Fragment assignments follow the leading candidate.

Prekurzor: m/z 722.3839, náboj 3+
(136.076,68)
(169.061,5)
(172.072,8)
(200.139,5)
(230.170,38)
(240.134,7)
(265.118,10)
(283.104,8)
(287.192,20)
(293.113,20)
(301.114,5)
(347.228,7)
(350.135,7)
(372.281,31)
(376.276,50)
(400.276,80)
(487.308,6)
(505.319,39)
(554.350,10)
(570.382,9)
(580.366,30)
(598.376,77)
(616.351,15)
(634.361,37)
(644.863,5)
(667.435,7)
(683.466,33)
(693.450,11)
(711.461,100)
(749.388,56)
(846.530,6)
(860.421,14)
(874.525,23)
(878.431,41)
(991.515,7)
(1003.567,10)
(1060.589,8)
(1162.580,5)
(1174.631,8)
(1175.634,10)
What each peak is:
- 136.076: Imm-Y
- 172.072: int(GN)
- 230.170: intact tag
- 265.118: int(YE-28)
- 283.104: int(EGN-18)
- 287.192: b1
- 293.113: int(YE)
- 301.114: int(EGN)
- 350.135: int(YEG)
- 372.281: a2
- 376.276: y1
- 400.276: b2
- 487.308: y2-18
- 505.319: y2
- 570.382: a4
- 580.366: b4-18
- 598.376: b4
- 616.351: y3-18
- 634.361: y3
- 683.466: a5
- 693.450: b5-18
- 711.461: b5
- 749.388: y4
- 846.530: a6
- 860.421: y5-18
- 874.525: b6
- 878.431: y5
- 991.515: y6
- 1003.567: b7
- 1060.589: b8
- 1162.580: y8
- 1174.631: b9
- 1175.634: b9 M+1
Possible peptides:
1. (+229.16)-GIPTIYEGNLEDEEK(+229.16)	firm
Modifications: a TMT 6/10/11-plex tag on the N-terminus and a TMT 6/10/11-plex tag on K15; Calculated monoisotopic mass: 2164.1305 Da; Matched intensity: 95%; Source protein: Hulk, isoform F (hlk, E1JGY6); Position in protein: 460-474; Order not fixed by the main ion series: P3-T4

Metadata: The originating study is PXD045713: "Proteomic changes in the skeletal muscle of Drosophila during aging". The sample originates from Drosophila melanogaster. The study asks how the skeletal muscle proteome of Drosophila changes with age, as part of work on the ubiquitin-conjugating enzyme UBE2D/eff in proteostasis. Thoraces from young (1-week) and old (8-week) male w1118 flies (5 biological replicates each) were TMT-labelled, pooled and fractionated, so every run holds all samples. Sample conditions: run type: fraction series; strain: w1118; material: thorax (skeletal muscle), male; mixed conditions: age 1 week and 8 weeks; fraction: 10. Peptides were generated by digestion with trypsin. Setup: Orbitrap Fusion, HCD.